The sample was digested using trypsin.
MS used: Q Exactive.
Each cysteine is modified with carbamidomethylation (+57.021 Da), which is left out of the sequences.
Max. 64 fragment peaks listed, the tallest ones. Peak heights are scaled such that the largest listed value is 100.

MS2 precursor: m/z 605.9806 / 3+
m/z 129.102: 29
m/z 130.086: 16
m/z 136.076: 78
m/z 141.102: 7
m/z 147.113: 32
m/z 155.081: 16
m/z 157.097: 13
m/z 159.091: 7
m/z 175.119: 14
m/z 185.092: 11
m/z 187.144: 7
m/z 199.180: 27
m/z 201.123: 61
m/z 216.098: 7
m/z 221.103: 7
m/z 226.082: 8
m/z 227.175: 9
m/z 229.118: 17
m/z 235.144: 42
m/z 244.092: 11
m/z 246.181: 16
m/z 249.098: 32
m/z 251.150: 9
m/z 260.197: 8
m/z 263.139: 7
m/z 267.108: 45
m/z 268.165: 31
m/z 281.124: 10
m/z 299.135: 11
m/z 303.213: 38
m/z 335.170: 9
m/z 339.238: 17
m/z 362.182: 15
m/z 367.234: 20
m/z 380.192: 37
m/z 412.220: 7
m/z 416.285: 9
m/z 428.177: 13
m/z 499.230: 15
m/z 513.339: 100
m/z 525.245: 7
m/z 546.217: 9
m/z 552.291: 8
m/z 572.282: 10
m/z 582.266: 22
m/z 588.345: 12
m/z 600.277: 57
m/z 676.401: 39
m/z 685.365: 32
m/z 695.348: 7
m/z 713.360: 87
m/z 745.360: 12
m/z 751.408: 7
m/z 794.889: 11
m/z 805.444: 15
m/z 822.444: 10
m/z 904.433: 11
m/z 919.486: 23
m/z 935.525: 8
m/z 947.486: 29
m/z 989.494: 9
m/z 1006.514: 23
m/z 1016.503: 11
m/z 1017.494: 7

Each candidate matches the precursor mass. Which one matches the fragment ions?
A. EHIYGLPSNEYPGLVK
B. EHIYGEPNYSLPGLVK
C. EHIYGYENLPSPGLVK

Selected: A, EHIYGLPSNEYPGLVK. Count the b and y ions that match: 13 for A, 7 for B and 7 for C.

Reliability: firm, 99%
Interpreted peaks:
mz,ion
129.102,y1-H2O
130.086,y1-NH3
136.076,imm(Y)
147.113,y1
155.081,int PG
157.097,int PS-CO
185.092,int PS
216.098,int NE-CO
226.082,int NE-H2O
244.092,int NE
246.181,y2
249.098,b2-H2O
251.150,int HI
267.108,b2
268.165,int GLP
281.124,int PSN-H2O
299.135,int PSN
362.182,b3-H2O
367.234,int PGLV
380.192,b3
412.220,int LPSN
416.285,y4
428.177,int PSNE
513.339,y5
525.245,b4-H2O
552.291,y10(2+)
572.282,a5
582.266,b5-H2O
600.277,b5
676.401,y6
685.365,a6
695.348,b6-H2O
713.360,b6
805.444,y7
919.486,y8
989.494,y9-NH3
1006.514,y9